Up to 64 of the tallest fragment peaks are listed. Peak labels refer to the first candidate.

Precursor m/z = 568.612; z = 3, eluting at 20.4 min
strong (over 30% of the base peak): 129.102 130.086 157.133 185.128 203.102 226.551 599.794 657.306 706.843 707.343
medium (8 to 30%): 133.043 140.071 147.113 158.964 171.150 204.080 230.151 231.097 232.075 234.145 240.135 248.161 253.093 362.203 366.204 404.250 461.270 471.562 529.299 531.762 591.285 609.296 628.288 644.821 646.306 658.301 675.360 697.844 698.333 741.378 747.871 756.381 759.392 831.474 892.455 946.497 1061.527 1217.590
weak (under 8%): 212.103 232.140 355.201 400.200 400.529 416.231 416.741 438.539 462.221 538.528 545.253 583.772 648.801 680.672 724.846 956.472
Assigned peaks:
147.113  y1+ +K
234.145  y2+ +S
362.203  y3+ +Q
461.270  y4+ +V
1217.590  y11+
609.296  y11++
644.821  y12++ +A
724.846  y13++ +C(+57.02)
185.128  b2+ +LA
129.102  y1-H2O+
130.086  y1-NH3+
157.133  a2+
133.043  C(cam) immonium
Assignment: LAAC(+57.02)AGTSTC(+57.02)HIVQSK (confidence 99%)
PTMs: carbamidomethylation on C4 and carbamidomethylation on C10
Molecular formula: C69H118N22O24S2
Share of listed intensity explained: 30%
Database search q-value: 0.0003
Protein: Pentulose kinase (DAEQUDRAFT_761335, A0A165U732)
Location: 297-312
Order not shown by the fragments: L1-A2, G6-I12

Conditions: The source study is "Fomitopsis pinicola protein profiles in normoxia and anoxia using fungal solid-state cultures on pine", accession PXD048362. Derived from Fomitopsis pinicola. Cleaved with trypsin. Data were collected on Orbitrap Exploris 480.